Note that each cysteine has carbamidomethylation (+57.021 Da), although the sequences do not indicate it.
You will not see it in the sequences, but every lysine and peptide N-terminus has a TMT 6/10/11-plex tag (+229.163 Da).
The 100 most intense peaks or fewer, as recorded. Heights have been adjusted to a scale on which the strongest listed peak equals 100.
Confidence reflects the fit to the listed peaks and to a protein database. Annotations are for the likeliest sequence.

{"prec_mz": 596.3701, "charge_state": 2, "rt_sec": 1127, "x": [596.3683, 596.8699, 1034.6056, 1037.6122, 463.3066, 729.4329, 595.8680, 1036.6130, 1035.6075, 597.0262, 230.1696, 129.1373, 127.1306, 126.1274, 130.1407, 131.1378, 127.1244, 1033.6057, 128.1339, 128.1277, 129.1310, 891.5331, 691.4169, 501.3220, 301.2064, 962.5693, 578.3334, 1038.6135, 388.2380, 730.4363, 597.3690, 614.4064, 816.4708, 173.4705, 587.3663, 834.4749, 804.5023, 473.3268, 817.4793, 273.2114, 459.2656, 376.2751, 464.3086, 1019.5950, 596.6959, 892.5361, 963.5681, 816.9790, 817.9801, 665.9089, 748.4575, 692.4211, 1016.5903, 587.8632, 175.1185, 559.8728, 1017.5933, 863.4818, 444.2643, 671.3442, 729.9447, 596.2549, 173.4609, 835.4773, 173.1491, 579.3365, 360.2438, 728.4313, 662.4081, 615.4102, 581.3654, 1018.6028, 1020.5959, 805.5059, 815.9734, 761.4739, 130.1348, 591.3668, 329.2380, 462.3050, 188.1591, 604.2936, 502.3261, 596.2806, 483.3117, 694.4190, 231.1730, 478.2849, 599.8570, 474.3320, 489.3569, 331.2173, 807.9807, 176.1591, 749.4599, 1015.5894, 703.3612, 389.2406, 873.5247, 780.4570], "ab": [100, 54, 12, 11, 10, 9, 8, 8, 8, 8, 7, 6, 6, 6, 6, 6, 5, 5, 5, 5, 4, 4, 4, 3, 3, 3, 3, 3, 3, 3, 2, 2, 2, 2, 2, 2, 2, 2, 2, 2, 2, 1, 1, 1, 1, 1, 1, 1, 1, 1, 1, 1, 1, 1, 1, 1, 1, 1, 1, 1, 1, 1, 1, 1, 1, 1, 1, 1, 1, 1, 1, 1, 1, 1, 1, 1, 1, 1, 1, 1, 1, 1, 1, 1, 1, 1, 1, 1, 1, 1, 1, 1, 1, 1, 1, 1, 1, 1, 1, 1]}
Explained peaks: [(126.1274, "tag reporter"), (127.1244, "tag reporter"), (127.1306, "tag reporter"), (128.1277, "tag reporter"), (128.1339, "tag reporter"), (129.1310, "tag reporter"), (129.1373, "tag reporter"), (130.1348, "tag reporter"), (130.1407, "tag reporter"), (131.1378, "tag reporter"), (230.1696, "intact tag"), (231.1730, "intact tag isotope"), (273.2114, "a(1)"), (301.2064, "b(1)"), (360.2438, "a(2)"), (376.2751, "y(1)"), (388.2380, "b(2)"), (389.2406, "b(2) isotope"), (463.3066, "y(2)"), (464.3086, "y(2) isotope"), (473.3268, "a(3)"), (474.3320, "a(3) isotope"), (483.3117, "b(3)-H2O"), (501.3220, "b(3)"), (502.3261, "b(3) isotope"), (578.3334, "y(3)"), (579.3365, "y(3) isotope"), (587.3663, "p-H2O++"), (587.8632, "p-H2O++ isotope"), (596.3683, "p++"), (596.8699, "p++ isotope"), (597.3690, "p++ 2nd isotope"), (614.4064, "b(4)"), (615.4102, "b(4) isotope"), (691.4169, "y(4)"), (692.4211, "y(4) isotope"), (729.4329, "b(5)"), (730.4363, "b(5) isotope"), (804.5023, "y(5)"), (805.5059, "y(5) isotope"), (816.4708, "b(6)"), (817.4793, "b(6) isotope"), (873.5247, "y(6)-H2O"), (891.5331, "y(6)"), (892.5361, "y(6) isotope")]
Leading candidate: ASILDSK
ID confidence: very high
Mods: only the fixed ones | Elemental formula: C47[13C]8H96N10[15N]2O16 | Monoisotopic mass: 1190.7276 Da | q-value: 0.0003 | Organism: Chaetomium thermophilum | Measured neutral mass: 1190.726 Da | Residues whose order the peaks leave open: none

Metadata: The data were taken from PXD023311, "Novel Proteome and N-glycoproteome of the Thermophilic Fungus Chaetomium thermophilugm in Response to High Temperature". The analysed material came from Thermochaetoides thermophila. Recorded for this sample: strain: CGMCC 3.17990; material: mycelium; medium: CCM medium; time: 3 days growth; temperature: 30, 50 and 55 °C mixed in one TMT set; fraction: 8. Protease: trypsin. Peptides were fragmented with HCD and the spectra were recorded on Q Exactive Plus.